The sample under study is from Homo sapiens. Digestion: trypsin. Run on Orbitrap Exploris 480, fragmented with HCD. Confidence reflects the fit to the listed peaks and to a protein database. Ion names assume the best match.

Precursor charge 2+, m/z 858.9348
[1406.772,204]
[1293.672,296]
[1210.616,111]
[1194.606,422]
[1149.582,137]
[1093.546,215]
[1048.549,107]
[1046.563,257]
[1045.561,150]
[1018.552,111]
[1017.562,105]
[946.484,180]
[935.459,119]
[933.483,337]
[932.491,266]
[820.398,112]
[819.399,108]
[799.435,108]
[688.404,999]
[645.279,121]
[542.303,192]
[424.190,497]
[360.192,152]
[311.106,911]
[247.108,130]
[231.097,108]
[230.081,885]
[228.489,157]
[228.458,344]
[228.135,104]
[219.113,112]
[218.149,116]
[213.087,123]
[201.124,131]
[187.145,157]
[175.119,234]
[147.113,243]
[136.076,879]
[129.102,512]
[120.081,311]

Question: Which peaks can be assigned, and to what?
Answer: 147.113: y(1) | 688.404: y(6) | 946.484: y(8) | 1093.546: y(9) | 1194.606: y(10) | 1293.672: y(11) | 1406.772: y(12) | 311.106: b(2) | 424.190: b(3) | 129.102: y(1)-H2O | 799.435: y(7)-H2O | 247.108: b(2)-CH4SO | 360.192: b(3)-CH4SO | 201.124: internal VT | 120.081: imm. F | 136.076: imm. Y

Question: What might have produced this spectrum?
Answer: YM[Oxidation]LVTFEEPPYAIK
Estimated confidence: high